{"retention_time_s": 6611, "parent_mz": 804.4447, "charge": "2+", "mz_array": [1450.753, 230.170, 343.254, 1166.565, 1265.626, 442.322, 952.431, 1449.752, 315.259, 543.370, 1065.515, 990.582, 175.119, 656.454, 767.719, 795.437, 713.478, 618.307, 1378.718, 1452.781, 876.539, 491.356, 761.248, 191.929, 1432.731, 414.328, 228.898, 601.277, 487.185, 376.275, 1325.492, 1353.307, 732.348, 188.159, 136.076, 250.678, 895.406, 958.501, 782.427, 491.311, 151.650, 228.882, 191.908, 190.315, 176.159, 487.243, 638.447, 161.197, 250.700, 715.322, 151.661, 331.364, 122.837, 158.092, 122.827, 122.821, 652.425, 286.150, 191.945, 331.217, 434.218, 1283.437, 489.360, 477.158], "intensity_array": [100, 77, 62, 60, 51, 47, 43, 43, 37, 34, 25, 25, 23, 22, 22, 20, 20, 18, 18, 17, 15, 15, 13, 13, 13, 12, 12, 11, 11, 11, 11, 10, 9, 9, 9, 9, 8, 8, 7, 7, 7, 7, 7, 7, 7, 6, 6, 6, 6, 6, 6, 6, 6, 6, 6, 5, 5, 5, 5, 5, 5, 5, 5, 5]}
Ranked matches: {"(+229.16)-LVTLGYNPSMGAR": "almost certain, 99%"}
Elemental formula: C68[13C]4H119N18[15N]O20S | Calculated monoisotopic mass: 1606.8704 Da | Precursor mass error: +2.8 ppm | Explained intensity: 59% | Bond coverage: 9 of 12 | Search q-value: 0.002
Assigned peaks: [(136.076, "imm(Y)"), (158.092, "y1-NH3"), (175.119, "y1"), (230.170, "intact tag"), (286.150, "y3-NH3"), (315.259, "a1"), (343.254, "b1"), (414.328, "a2"), (434.218, "y4"), (442.322, "b2"), (543.370, "b3"), (601.277, "y6-NH3"), (618.307, "y6"), (638.447, "b4-H2O"), (656.454, "b4"), (713.478, "b5"), (715.322, "y7-NH3"), (732.348, "y7"), (795.437, "prec-H2O^2"), (876.539, "b6"), (895.406, "y8"), (952.431, "y9"), (990.582, "b7"), (1065.515, "y10"), (1166.565, "y11"), (1265.626, "y12")]

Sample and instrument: organism=Lacticaseibacillus rhamnosus. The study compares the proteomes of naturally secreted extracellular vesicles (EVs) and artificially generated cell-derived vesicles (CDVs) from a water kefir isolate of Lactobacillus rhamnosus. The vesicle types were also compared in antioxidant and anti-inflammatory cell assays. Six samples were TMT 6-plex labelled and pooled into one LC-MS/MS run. The sample: strain: BS-Pro-8 (KCTC 15876BP); material: bacterial vesicles (extracellular vesicles and cell-derived vesicles, pooled); method: TMT 6-plex, nano-LC C18, Orbitrap Exploris 480; tmt channels: extracellular vesicles and cell-derived vesicles. The protein sample was treated with trypsin for digestion. Ion dissociation was performed by HCD.